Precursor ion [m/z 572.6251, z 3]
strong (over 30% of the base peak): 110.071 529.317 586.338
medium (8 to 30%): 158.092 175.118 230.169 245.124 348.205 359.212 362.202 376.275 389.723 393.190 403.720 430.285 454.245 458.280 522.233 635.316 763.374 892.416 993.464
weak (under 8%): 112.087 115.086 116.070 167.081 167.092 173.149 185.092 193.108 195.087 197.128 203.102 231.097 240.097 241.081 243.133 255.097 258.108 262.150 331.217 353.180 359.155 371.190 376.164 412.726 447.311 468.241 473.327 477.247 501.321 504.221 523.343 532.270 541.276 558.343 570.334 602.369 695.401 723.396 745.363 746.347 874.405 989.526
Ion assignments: 110.071 -> Imm-H; 112.087 -> Imm-R-NH3; 158.092 -> y1-NH3; 167.092 -> internal-GH-CO; 175.118 -> y1; 195.087 -> internal-GH; 203.102 -> internal-TE-CO; 230.169 -> tag ion; 231.097 -> internal-TE; 240.097 -> internal-EQ-H2O; 243.133 -> internal-LQ(deam); 245.124 -> y2-NH3; 258.108 -> internal-EQ; 262.150 -> y2; 331.217 -> a1; 353.180 -> internal-EQL-H2O; 359.155 -> internal-TEQ; 359.212 -> b1; 362.202 -> b5++; 371.190 -> internal-EQL; 376.164 -> y3-NH3; 393.190 -> y3; 403.720 -> b6-H2O++; 412.726 -> b6++; 430.285 -> a2; 458.280 -> b2; 468.241 -> b7-H2O++; 477.247 -> b7++; 501.321 -> a3; 504.221 -> y4-H2O; 522.233 -> y4; 529.317 -> b3; 532.270 -> b8-H2O++; 541.276 -> b8++; 558.343 -> a4; 586.338 -> b4; 635.316 -> y5; 695.401 -> a5; 723.396 -> b5; 745.363 -> y6-H2O; 746.347 -> y6-NH3; 763.374 -> y6; 874.405 -> y7-H2O; 892.416 -> y7; 993.464 -> y8
Shortlist: {"(tmt)-EVAGHTEQLQ(deam)MSR": 0.99}
Backbone bonds with an ion: 12 of 12 | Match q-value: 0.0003 | From protein: Keratin, type I cytoskeletal 19 (KRT19, P08727) | Position in protein: 281-293 | Protein's organism: Homo sapiens | Residues whose order the peaks leave open: none

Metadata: Organism: Homo sapiens. Enzyme: trypsin. The mass spectrometer was Q Exactive.